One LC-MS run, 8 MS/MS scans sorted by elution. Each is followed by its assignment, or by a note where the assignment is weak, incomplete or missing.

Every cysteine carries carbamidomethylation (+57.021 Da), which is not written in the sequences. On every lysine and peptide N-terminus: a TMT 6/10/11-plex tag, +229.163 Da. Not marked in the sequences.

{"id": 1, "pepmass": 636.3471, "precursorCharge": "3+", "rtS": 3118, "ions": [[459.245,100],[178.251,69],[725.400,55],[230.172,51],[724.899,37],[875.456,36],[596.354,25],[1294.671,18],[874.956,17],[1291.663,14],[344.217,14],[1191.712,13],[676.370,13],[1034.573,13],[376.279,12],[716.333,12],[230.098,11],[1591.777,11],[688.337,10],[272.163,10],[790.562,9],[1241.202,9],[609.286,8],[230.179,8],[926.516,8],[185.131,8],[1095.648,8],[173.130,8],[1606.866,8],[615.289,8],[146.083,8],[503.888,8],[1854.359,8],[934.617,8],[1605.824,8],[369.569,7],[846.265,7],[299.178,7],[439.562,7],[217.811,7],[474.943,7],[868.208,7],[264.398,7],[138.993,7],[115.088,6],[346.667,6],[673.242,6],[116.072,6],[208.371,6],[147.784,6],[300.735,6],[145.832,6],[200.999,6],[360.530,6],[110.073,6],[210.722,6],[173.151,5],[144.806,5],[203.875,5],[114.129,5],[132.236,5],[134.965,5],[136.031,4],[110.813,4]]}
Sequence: NDPCPCGSGKK
How sure: 0.95
Not ruled out: n/a
Elemental formula: C71[13C]12H138N19[15N]3O24S2; Explained intensity: 43%; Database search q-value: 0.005; Observed mass: 1906.019 Da
Labelled peaks: 230.172 -> cleaved tag; 344.217 -> b1; 376.279 -> y1; 459.245 -> b2; 596.354 -> y7^2+; 676.370 -> y8^2+; 688.337 -> a4; 716.333 -> b4; 724.899 -> y9^2+; 725.400 -> y9^2+ 13C; 790.562 -> y3; 934.617 -> y5; 1191.712 -> y7

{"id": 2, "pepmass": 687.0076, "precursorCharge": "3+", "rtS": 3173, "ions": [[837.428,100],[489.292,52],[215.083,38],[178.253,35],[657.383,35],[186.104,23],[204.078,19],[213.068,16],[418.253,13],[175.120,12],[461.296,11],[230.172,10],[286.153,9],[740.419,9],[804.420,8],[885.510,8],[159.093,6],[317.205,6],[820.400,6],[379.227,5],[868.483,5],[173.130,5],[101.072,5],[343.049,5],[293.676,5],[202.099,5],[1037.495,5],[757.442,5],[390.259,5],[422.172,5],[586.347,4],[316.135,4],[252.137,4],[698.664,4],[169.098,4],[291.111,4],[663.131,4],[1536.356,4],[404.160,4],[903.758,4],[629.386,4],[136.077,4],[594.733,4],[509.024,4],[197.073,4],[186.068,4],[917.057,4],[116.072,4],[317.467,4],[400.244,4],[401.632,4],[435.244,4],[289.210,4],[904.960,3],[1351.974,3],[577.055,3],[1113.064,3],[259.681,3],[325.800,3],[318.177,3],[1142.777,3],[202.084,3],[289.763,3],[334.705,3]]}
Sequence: no peptide assigned
Observed mass: 2058.001 Da

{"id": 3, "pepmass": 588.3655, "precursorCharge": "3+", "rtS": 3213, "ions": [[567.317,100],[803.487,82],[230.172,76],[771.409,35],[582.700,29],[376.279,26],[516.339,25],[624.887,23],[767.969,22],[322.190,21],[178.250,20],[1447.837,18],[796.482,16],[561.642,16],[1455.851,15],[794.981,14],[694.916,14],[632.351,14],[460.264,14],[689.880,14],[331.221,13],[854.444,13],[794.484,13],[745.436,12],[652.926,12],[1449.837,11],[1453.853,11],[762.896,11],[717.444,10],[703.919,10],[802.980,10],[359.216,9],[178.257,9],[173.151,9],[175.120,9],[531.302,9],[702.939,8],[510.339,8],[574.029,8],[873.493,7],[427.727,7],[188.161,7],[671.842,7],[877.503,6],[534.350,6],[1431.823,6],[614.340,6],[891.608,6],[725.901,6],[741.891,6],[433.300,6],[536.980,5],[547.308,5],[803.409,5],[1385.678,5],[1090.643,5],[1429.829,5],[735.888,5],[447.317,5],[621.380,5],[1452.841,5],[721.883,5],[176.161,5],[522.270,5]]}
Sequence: EVAKGAQSSAK
How sure: 0.90
Not ruled out: n/a
Elemental formula: C68[13C]12H138N17[15N]3O23; Explained intensity: 19%; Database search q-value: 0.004; Observed mass: 1762.075 Da
Labelled peaks: 230.172 -> cleaved tag; 331.221 -> a1; 359.216 -> b1; 376.279 -> y1; 447.317 -> y2; 516.339 -> y3-H2O; 534.350 -> y3; 621.380 -> y4; 702.939 -> y10^2+; 877.503 -> y7

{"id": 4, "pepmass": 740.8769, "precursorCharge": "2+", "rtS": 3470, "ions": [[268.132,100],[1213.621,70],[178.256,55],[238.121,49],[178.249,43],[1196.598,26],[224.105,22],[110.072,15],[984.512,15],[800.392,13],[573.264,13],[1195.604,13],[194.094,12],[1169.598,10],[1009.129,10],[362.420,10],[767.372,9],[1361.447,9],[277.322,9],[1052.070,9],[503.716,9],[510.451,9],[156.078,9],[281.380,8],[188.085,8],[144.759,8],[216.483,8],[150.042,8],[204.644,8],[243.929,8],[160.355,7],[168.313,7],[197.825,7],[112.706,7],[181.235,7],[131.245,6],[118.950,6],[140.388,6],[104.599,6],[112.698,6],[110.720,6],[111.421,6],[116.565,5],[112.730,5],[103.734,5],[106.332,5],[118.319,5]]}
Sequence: no reliable match
Observed mass: 1479.739 Da

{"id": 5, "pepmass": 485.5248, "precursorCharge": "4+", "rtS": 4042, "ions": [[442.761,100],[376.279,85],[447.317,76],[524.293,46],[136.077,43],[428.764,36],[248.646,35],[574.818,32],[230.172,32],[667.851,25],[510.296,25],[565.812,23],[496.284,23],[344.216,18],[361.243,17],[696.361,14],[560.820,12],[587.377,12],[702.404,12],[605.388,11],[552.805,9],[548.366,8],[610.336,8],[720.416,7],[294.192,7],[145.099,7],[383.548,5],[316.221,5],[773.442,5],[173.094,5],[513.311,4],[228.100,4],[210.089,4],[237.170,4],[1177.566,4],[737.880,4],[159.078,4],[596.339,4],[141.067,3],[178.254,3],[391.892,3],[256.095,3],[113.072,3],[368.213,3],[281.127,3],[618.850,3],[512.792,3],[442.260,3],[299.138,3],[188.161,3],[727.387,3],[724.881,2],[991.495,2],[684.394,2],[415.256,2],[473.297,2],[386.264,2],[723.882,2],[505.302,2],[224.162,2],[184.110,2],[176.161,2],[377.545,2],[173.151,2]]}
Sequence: unidentified
Observed mass: 1938.070 Da

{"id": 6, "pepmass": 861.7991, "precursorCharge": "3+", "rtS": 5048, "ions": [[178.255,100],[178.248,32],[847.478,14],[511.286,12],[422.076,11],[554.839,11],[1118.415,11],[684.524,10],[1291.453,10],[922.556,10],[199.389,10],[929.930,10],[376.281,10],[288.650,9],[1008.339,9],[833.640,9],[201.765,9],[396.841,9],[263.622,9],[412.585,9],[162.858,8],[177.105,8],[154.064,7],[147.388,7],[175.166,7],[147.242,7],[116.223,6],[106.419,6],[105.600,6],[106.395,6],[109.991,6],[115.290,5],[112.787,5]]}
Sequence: none found
Observed mass: 2582.375 Da

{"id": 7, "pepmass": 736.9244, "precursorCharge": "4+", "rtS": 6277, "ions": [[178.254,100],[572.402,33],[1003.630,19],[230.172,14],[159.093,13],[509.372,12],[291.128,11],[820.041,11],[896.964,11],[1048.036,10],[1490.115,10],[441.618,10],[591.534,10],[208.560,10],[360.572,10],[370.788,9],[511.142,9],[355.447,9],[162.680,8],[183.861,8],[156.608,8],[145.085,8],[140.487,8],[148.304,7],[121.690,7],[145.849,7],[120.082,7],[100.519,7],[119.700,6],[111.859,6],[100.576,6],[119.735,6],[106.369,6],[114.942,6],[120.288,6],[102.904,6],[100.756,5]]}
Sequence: unassigned
Observed mass: 2943.668 Da

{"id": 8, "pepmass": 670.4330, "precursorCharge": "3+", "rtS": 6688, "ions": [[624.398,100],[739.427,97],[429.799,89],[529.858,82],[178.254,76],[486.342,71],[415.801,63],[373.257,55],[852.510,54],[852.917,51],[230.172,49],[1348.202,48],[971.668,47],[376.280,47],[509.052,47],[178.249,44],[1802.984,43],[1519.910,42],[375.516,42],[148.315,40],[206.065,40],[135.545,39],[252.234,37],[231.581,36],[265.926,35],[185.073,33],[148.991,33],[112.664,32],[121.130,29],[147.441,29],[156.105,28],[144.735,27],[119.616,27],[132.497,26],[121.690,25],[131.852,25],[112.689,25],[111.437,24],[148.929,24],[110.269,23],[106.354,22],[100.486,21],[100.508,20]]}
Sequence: KGTLLSVLDFTK
How sure: 0.98
Not ruled out: n/a
Elemental formula: C85[13C]12H164N17[15N]3O24; Explained intensity: 37%; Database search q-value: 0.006; Observed mass: 2008.277 Da
Labelled peaks: 230.172 -> cleaved tag; 373.257 -> b3^2+; 376.280 -> y1; 429.799 -> b4^2+; 486.342 -> b5^2+; 529.858 -> b6^2+; 624.398 -> y3; 739.427 -> y4; 852.510 -> y5; 971.668 -> b5

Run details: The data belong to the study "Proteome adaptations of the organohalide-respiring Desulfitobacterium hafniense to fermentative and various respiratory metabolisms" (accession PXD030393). The sample derives from Desulfitobacterium hafniense DCB-2. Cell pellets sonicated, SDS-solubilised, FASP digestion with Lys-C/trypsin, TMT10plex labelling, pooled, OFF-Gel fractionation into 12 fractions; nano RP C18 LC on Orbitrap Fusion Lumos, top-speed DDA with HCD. Protein cleavage by trypsin. The peptide ions were fragmented by HCD; the mass spectrometer was Orbitrap Fusion Lumos.